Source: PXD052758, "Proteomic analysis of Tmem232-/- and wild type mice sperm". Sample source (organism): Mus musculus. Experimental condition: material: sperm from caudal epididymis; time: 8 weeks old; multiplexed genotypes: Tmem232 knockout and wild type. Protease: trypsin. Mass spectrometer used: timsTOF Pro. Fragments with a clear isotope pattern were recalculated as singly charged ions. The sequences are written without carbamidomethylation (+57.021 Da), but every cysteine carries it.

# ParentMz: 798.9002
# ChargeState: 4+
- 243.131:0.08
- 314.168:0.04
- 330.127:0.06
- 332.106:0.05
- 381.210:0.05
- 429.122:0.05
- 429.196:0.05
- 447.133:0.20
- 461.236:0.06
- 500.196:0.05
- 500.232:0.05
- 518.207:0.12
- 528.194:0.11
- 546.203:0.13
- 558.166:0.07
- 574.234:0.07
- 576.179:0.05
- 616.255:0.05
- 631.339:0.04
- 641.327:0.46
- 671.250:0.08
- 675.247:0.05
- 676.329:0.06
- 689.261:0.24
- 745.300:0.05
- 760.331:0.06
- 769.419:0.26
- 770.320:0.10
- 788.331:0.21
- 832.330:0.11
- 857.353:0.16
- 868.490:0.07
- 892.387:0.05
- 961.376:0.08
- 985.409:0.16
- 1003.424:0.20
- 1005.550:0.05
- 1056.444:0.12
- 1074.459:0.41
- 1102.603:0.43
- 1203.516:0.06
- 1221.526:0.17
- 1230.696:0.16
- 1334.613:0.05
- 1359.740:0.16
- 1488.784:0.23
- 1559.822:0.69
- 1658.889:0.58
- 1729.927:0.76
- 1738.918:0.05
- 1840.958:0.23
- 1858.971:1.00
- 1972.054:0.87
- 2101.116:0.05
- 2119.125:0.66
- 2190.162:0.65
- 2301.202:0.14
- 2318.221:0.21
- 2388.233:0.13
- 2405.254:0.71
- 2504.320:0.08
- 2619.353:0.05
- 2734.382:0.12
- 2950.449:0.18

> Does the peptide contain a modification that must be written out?
No, there is none to report.

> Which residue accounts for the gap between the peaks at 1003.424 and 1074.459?
The match is alanine (A): gap 71.035, residue mass 71.037.

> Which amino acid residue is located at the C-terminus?
K = lysine.

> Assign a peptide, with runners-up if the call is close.
LESEDDVSQAFLEAVAEEKPHVKPYFSK, probability 0.99

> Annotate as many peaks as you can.
243.13 b2, 330.13 DDV internal, 332.11 SED internal, 381.21 y3, 429.20 VAEE internal, 447.13 SEDD internal, 574.23 b5, 641.33 y5, 671.25 b6-H2O, 689.26 b6, 760.33 a7, 769.42 y6, 770.32 b7-H2O, 788.33 b7, 857.35 b8-H2O, 868.49 y7, 985.41 b9-H2O, 1003.42 b9, 1005.55 y8, 1056.44 b10-H2O, 1074.46 b10, 1102.60 y9, 1203.52 b11-H2O, 1221.53 b11, 1230.70 y10, 1334.61 b12, 1359.74 y11, 1488.78 y12, 1559.82 y13, 1658.89 y14, 1729.93 y15, 1840.96 y16-H2O, 1858.97 y16, 1972.05 y17, 2101.12 y18-H2O, 2119.13 y18, 2190.16 y19, 2301.20 y20-NH3, 2318.22 y20, 2388.23 y21-NH3, 2405.25 y21, 2504.32 y22, 2619.35 y23, 2734.38 y24, 2950.45 y26

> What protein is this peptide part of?
Myosin light chain kinase, smooth muscle (Mylk, Q6PDN3), residues 1808 to 1835; the same sequence is also encoded elsewhere (other genes: 1).